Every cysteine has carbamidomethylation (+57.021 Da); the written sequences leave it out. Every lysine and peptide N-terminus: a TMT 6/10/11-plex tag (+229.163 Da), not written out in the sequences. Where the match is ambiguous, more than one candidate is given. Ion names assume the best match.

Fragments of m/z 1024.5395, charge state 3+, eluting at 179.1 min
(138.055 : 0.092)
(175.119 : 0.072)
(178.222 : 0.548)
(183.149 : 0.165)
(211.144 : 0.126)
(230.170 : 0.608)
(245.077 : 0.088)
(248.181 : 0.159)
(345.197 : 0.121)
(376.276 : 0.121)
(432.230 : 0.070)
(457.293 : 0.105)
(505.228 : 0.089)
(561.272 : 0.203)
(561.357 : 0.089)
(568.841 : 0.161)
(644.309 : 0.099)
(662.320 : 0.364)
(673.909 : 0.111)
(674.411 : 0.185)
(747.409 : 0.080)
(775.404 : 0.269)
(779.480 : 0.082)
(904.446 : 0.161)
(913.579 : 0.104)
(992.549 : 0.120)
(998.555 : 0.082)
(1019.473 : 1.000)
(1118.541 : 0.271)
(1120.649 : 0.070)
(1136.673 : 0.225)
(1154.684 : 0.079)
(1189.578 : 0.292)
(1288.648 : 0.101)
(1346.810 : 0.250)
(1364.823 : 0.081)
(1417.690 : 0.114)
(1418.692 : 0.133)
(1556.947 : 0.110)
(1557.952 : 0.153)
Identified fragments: 376.276 (y1) | 561.357 (y3) | 913.579 (y6) | 457.293 (y6^2) | 345.197 (b1) | 432.230 (b2) | 561.272 (b3) | 662.320 (b4) | 775.404 (b5) | 904.446 (b6) | 1019.473 (b7) | 1118.541 (b8) | 1189.578 (b9) | 1288.648 (b10) | 1417.690 (b11) | 1136.673 (y9-H3PO4) | 568.841 (y9-H3PO4^2) | 1346.810 (y11-H3PO4) | 673.909 (y11-H3PO4^2) | 1556.947 (y13-H3PO4) | 644.309 (b4-H2O) | 747.409 (a5) | 183.149 (internal PL-CO) | 211.144 (internal PL) | 245.077 (internal ED) | 230.170 (tag ion) | 1418.692 (b11+i) | 1557.952 (y13-H3PO4+i)
Interpretation: DSETIEDVAVEPLPLPGS(+79.97)PVRGQK (confidence 99%)
Formula: C126[13C]8H222N31[15N]2O46P | Mass error: -0.9 ppm | Explained intensity: 77% | Backbone bonds with an ion: 14 of 23 | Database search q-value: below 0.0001 | Source protein: 40S small subunit processome assembly factor 1 (Fsaf1, Q8CIL4) | Measured neutral mass: 3070.597 Da | Residues whose order the peaks leave open: P12-S18, P19-R21, G22-Q23

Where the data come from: The specimen is from Mus musculus. Sample conditions: strain: mouse embryonic fibroblasts; material: cells; medium: 25 mM glucose medium; extract: Fe-NTA phosphopeptide enrichment; mixed genotypes: IRE1 knockout and IRE1 knockout with IRE1-HA re-expression. Proteins were digested with trypsin. Mass spectrometer: Orbitrap Fusion Lumos. Fragmentation method: HCD.